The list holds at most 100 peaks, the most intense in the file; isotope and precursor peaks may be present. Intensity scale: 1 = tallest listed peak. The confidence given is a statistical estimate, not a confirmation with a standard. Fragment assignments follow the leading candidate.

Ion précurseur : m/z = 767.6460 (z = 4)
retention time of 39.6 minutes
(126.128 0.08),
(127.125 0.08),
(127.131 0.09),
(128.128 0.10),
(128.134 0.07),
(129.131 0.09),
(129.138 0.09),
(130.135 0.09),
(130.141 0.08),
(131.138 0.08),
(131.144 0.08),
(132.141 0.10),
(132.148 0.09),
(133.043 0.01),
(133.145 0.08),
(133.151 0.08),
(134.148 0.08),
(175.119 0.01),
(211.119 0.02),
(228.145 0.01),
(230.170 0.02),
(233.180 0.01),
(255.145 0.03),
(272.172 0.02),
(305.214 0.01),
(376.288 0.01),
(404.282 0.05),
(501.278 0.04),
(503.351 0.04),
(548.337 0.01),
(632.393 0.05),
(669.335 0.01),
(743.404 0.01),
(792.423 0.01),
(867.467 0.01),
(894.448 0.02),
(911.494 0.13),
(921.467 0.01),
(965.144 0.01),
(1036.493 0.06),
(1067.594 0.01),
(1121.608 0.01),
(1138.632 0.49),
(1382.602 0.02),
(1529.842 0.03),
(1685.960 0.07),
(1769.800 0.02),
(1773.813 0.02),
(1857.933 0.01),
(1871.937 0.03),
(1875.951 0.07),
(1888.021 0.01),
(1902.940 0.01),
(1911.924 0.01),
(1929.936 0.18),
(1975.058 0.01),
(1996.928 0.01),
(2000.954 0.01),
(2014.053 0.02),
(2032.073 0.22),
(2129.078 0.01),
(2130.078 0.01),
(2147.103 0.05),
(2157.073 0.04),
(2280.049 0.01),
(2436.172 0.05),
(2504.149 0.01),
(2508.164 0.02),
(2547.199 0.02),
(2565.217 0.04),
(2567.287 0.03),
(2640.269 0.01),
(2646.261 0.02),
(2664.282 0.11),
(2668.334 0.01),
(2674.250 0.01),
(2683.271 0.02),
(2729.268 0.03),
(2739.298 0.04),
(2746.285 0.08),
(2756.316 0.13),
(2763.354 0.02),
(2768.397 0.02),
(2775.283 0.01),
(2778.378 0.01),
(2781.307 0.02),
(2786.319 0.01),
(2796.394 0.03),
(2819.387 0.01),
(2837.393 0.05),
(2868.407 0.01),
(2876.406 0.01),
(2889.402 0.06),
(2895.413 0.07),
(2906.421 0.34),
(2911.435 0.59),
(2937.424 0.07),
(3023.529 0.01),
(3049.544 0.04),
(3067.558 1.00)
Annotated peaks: 175.119 = y1 +R, 272.172 = y2 +P, 501.278 = y4 +TQ, 743.404 = y6 +LE, 911.494 = y8 +PA, 1067.594 = y9 +R, 1138.632 = y10 +A, 1685.960 = y12 +K[TMTpro]D, 1888.021 = y14 +SD, 1975.058 = y15 +S, 2032.073 = y16 +G, 2147.103 = y17 +D, 2436.172 = y19 +C[Carbamidomethyl]E, 2565.217 = y20 +E, 2664.282 = y21 +V, 404.282 = b1 +[TMTpro]-V, 503.351 = b2 +V, 632.393 = b3 +E, 792.423 = b4 +C[Carbamidomethyl], 921.467 = b5 +E, 1036.493 = b6 +D, 1382.602 = b10, 1929.936 = b12 +K[TMTpro]D, 2000.954 = b13 +A, 2157.073 = b14 +R, 2567.287 = b18, 2668.334 = b19 +T, 2796.394 = b20 +Q, 255.145 = y2-NH3, 1121.608 = y10-NH3, 2014.053 = y16-H2O, 2129.078 = y17-H2O, 2547.199 = y20-H2O, 2646.261 = y21-H2O, 1911.924 = b12-H2O, 2778.378 = b20-H2O, 2876.406 = b21-NH3, 376.288 = a1, 2768.397 = a20, 3067.558 = precursor, 133.043 = immonium C(cam), 305.214 = cleaved tag, 126.128 = reporter, 127.125 = reporter, 127.131 = reporter, 128.128 = reporter, 128.134 = reporter, 129.131 = reporter, 129.138 = reporter, 130.135 = reporter, 130.141 = reporter, 131.138 = reporter, 131.144 = reporter, 132.141 = reporter, 132.148 = reporter, 133.145 = reporter, 133.151 = reporter, 134.148 = reporter, 2130.078 = y17-H2O iso1
Top candidate: [TMTpro]-VVEC[Carbamidomethyl]EDGSSDK[TMTpro]DARPALETQPR 99%
Modified residues: a TMTpro tag on the N-terminus, carbamidomethylation on C4 and a TMTpro tag on K11 | Calculated mass: 3066.5537 Da | Intensity explained: 69% | Species: Rattus norvegicus | Precursor neutral mass: 3066.555 Da

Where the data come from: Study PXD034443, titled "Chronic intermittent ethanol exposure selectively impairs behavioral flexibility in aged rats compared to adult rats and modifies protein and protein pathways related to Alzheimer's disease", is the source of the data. Material from Rattus norvegicus was analysed. Conditions of this sample: material: hippocampus; time: young adult (8 weeks old at start); tmt mix: ethanol gavage and water gavage rats; fraction: 14. The proteins had been digested by trypsin. The experiment used Q Exactive HF as its mass spectrometer.